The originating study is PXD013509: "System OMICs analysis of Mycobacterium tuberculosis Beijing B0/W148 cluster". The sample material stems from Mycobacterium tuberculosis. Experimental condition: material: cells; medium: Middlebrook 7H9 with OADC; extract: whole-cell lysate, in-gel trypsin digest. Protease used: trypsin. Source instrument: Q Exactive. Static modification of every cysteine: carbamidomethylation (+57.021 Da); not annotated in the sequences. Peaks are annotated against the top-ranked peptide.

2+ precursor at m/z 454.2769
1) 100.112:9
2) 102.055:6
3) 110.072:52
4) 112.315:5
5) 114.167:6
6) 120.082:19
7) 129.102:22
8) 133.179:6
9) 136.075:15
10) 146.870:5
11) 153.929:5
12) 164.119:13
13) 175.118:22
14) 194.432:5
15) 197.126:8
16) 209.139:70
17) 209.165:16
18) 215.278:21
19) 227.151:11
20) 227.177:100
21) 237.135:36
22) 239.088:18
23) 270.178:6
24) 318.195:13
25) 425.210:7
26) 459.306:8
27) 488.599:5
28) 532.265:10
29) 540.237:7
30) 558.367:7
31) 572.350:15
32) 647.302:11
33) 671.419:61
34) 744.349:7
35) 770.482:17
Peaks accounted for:
imm H: 110.07
y1: 175.12
a2: 209.14
b2: 237.14
int VGL: 270.18
b3-H2O: 318.20
y6: 572.35
y7: 671.42
y8: 770.48
Sequence: HVVGLVAGR, 99%
Molecular formula: C40H70N14O10; Error: -0.8 ppm; Matched intensity: 45%; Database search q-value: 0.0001; From protein: Proline--tRNA ligase (proS, P9WFT9); Residues the ladder does not order: G4-G8